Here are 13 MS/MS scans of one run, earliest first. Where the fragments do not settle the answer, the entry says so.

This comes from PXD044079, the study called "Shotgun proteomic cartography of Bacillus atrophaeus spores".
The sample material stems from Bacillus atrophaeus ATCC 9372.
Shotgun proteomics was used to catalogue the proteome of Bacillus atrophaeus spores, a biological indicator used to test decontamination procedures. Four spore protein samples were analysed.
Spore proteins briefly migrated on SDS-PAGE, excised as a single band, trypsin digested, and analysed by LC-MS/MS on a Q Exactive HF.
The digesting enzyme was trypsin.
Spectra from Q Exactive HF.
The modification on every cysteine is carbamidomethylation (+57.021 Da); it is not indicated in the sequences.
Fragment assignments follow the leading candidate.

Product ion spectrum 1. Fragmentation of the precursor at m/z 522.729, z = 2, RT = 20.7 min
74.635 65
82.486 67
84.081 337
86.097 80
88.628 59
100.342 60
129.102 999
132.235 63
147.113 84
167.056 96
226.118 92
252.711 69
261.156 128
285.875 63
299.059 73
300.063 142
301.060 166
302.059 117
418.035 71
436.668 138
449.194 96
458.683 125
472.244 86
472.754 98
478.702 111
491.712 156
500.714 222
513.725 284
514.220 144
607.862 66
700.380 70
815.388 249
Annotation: nothing assigned
Likeliest peptide: no peptide assigned

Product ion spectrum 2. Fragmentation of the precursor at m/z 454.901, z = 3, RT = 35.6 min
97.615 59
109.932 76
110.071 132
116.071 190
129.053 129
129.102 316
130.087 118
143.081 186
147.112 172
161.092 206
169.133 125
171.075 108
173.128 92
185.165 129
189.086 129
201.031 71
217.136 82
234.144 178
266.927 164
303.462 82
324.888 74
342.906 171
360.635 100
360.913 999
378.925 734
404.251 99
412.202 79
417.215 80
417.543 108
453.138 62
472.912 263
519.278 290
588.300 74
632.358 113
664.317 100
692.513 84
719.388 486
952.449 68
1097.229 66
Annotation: nothing assigned
Likeliest peptide: unknown

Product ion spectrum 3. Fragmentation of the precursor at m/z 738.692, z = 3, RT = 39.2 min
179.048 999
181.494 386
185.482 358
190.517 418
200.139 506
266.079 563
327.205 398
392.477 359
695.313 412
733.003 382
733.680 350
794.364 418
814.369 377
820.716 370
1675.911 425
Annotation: 179.048 [y1]; 266.079 [y2]; 327.205 [b3]; 200.139 [a2]; 733.003 [parent-NH3+++]
Likeliest peptide: QVVLHNSSYTTKHPIGGESC - toss-up, 60%

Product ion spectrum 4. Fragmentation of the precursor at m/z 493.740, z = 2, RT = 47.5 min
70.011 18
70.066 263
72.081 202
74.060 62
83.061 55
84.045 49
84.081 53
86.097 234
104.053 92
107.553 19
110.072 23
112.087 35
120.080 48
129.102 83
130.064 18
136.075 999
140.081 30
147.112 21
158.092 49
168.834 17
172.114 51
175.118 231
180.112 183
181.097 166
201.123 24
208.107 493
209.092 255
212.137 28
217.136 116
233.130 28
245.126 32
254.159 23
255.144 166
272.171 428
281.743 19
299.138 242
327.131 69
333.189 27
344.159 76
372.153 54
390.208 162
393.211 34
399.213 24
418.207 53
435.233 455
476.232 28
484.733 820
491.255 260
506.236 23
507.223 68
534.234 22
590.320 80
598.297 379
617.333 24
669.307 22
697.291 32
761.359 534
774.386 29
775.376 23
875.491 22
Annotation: nothing assigned
Likeliest peptide: unknown
Seems to contain ions of: MLNDKTAIVTGASR, 3+, precursor 492.93. Ions: 175.118 [y1]; 333.189 [y3]; 390.208 [y4]; 491.255 [y5]; 774.386 [b7]; 875.491 [y9]

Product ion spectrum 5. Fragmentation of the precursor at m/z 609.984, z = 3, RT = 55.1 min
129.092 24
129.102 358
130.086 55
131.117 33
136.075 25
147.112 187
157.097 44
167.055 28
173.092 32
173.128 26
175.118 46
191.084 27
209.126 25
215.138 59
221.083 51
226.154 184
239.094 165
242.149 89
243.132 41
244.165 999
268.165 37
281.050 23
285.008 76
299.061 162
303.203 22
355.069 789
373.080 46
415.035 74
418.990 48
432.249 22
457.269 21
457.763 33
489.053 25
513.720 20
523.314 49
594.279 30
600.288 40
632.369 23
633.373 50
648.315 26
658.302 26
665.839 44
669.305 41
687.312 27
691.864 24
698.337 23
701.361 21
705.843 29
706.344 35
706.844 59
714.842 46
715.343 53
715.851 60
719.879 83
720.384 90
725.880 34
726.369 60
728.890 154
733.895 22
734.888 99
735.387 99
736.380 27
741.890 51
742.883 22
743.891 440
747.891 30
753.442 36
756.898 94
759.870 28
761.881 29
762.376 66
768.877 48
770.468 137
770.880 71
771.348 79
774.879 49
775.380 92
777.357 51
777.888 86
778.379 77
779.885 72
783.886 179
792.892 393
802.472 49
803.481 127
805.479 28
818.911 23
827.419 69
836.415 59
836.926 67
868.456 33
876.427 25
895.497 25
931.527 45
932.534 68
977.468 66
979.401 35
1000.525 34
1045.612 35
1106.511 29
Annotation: nothing assigned
Likeliest peptide: no confident match

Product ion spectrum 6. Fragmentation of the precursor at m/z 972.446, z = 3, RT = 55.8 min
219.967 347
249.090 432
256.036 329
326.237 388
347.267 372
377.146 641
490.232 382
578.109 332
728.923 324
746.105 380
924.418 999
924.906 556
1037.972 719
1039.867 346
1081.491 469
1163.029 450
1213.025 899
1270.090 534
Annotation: nothing assigned
Likeliest peptide: unassigned

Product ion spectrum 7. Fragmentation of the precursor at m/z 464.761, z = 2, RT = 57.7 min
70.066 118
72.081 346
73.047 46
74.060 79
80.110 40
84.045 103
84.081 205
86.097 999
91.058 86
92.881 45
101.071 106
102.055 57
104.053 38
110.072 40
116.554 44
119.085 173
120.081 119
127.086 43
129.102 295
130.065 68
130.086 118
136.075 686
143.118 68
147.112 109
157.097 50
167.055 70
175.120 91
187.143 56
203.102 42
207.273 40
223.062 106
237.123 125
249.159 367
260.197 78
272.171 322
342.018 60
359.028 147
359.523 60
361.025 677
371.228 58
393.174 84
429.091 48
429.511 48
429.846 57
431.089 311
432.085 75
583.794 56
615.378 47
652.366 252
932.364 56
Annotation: nothing assigned
Likeliest peptide: unknown

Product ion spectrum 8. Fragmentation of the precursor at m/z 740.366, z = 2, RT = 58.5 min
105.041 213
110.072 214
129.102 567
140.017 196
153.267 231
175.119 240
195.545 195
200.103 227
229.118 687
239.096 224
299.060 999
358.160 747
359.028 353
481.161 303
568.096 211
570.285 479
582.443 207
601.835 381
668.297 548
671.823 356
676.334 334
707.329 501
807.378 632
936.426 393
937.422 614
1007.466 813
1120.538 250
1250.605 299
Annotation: nothing assigned
Likeliest peptide: unidentified

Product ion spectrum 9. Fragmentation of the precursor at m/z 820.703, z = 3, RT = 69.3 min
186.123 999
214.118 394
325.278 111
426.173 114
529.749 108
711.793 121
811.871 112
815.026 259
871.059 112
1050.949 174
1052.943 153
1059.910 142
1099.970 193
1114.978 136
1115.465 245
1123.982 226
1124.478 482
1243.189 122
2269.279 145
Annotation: nothing assigned
Likeliest peptide: unidentified

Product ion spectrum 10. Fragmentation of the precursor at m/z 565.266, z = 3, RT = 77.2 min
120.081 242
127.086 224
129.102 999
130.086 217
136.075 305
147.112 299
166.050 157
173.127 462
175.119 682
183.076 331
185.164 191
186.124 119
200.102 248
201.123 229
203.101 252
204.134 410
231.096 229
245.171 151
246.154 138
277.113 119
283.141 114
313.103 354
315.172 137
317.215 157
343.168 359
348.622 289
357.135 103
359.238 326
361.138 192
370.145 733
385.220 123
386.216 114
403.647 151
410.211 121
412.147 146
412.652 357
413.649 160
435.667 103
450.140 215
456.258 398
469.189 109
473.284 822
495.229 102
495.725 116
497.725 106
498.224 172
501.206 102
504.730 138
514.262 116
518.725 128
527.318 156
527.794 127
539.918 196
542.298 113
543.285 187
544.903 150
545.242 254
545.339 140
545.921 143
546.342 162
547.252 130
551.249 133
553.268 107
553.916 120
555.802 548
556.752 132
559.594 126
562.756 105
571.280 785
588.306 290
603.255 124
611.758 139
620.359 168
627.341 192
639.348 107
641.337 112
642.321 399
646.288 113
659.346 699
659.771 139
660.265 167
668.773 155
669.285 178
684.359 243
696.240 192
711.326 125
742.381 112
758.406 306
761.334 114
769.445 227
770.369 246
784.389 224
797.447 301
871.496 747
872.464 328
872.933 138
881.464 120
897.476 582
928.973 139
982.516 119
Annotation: nothing assigned
Likeliest peptide: none found

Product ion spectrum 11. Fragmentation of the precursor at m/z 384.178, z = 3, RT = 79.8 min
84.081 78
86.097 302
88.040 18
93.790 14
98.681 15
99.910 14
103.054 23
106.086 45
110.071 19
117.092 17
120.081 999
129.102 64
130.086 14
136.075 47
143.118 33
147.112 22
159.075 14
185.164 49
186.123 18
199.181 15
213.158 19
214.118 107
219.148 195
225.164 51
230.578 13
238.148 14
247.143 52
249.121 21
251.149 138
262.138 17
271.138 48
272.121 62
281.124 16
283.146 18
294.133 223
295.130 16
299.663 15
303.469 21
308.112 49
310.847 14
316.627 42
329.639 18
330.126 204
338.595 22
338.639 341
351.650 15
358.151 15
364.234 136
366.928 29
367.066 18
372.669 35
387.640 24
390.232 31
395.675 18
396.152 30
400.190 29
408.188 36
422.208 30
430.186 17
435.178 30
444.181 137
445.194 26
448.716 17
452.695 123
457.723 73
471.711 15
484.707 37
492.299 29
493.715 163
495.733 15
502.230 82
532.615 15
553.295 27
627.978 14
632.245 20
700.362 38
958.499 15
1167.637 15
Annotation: 147.112 [y1]; 129.102 [y1-H2O]; 130.086 [y1-NH3]; 84.081 [imm(K-NH3)]
Likeliest peptide: SSSEPTAETNK - long shot, 35%

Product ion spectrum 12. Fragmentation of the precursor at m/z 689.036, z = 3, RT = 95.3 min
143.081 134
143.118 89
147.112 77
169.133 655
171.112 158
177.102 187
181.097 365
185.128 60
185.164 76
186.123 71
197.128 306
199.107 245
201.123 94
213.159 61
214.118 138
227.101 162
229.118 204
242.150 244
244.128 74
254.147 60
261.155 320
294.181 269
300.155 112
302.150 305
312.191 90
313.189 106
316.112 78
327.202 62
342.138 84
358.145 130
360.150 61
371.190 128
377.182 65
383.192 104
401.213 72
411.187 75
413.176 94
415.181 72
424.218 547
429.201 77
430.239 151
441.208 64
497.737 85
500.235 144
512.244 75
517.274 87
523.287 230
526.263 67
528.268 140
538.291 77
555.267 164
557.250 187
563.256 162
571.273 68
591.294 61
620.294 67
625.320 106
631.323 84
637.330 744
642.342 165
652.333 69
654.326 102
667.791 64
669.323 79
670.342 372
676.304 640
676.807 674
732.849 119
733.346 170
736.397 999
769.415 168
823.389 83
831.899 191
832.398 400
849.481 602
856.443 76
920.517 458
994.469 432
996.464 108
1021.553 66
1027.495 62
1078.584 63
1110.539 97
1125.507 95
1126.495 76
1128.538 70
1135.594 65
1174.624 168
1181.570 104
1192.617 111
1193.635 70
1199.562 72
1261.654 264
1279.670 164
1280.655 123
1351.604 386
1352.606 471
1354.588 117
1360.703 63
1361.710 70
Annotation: nothing assigned
Likeliest peptide: not identified
Seems to contain ions of: GFPVPTLPEMPNEHSPGTR, 3+, precursor 688.34. Ions: 302.150 [b3]; 430.239 [y4]; 517.274 [y5]; 994.469 [y9]; 1125.507 [y10]; 1351.604 [y12]

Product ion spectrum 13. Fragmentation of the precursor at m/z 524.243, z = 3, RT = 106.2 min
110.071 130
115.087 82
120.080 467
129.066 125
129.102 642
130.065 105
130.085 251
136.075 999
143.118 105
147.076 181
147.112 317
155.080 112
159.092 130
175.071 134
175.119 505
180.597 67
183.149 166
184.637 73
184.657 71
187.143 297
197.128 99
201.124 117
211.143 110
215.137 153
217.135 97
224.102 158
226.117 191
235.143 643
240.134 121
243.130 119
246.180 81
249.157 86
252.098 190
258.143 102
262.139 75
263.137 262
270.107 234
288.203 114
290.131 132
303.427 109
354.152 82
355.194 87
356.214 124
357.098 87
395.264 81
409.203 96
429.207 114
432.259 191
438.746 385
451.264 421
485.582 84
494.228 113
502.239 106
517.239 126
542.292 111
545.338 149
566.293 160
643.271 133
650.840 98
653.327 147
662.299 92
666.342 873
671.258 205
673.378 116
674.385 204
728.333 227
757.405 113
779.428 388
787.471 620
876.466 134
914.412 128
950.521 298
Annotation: nothing assigned
Likeliest peptide: unassigned